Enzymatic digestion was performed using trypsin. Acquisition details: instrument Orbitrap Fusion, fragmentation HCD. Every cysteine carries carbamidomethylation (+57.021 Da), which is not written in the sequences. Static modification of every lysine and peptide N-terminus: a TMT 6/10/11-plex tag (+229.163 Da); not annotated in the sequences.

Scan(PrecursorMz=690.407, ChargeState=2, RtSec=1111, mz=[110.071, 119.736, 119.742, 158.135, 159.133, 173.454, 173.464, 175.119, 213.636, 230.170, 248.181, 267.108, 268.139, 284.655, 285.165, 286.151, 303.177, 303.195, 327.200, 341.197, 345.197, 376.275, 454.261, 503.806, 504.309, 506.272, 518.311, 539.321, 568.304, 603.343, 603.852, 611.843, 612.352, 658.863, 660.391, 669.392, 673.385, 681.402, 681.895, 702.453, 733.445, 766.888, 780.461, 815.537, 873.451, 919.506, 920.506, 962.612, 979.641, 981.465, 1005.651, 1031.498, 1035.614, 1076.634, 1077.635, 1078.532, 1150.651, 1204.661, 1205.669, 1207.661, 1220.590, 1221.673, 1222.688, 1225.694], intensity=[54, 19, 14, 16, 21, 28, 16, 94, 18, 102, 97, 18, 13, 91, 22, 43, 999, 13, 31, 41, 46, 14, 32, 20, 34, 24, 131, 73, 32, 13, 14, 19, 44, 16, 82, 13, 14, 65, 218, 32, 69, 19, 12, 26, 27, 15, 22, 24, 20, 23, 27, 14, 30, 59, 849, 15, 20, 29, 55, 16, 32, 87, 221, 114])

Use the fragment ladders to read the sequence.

The neutral mass of the precursor (m/z 690.407, 2+) is 1378.799 Da.

y series, C-terminal end first, starting from the mass of water plus a proton (19.018):
y1 175.119: +156.101 = R
y2 303.177: +128.058 = Q
y? 1035.614: +732.437 = an unread stretch
MH+ exceeds the last y ion by 344.19, corresponding to D with the terminal +229.16

b series (read from the N-terminus; start 1.007, a proton):
b1 345.197: +344.190 = D with the terminal +229.16
b2 702.453: +357.256 = K(+229.16)
b3 815.537: +113.084 = L/I
b4 962.612: +147.075 = F
b5 1077.635: +115.023 = D
Beyond the last b ion, up to the whole peptide (MH+, less water): 284.16 = possibly Q + R

For the matched peptide, DKLFDQR, the calculated mass is 1378.797 Da. The steps do not tell L from I, so the letters chosen there are not shown by the ladders.

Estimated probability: 99%
Ion assignments: 175.12 y1, 230.17 tag ion, 285.17 y2-H2O, 286.15 y2-NH3, 303.18 y2, 345.20 b1, 518.31 y6^2+, 539.32 b5^2+, 681.40 parent-H2O^2+, 681.90 parent-NH3^2+, 702.45 b2, 733.45 KLFD internal, 815.54 b3, 962.61 b4, 1035.61 y6, 1077.64 b5